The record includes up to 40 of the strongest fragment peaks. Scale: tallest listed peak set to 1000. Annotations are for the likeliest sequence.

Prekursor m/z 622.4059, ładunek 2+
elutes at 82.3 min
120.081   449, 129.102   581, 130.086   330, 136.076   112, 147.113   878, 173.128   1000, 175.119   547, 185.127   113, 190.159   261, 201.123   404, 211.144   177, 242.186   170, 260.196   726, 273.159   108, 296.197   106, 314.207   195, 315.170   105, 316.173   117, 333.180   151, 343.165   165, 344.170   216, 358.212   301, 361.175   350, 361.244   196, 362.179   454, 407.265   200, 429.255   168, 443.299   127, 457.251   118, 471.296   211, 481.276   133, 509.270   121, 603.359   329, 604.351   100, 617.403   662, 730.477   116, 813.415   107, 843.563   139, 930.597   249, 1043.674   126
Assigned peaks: 147.113 y1 +K | 260.196 y2 +L | 407.265 y3 +F | 617.403 y5 +PL | 730.477 y6 +L | 843.563 y7 +L | 930.597 y8 +S | 1043.674 y9 +L | 201.123 b2 +SL | 314.207 b3 +L | 129.102 y1-H2O | 130.086 y1-NH3 | 242.186 y2-H2O | 296.197 b3-H2O | 173.128 a2 | 211.144 internal LP | 358.212 internal PLF | 471.296 internal LPLF | 120.081 imm. F
Peptide: SLLSLLPLFLK - firm, 99%
PTMs: none
Molecular formula: C62H106N12O14
Theoretical neutral mass: 1242.7951 Da
Share of listed intensity explained: 63%
Bond coverage: 8 of 10
From protein: WD repeat- and FYVE domain-containing protein 4 (WDFY4, Q6ZS81)
Residues: 68-78
Protein's organism: Homo sapiens
Residues the ladder does not order: S1-L2, P7-L8

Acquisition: Species of origin: Homo sapiens. Sample details: clinical group: histologically normal; time: adult; material: B cells; extract: SDS-PAGE gel protein fractionation; method: gel fractionation, LTQ Orbitrap Elite; fraction: 10. Digestion was done with trypsin. The fragmentation method was HCD.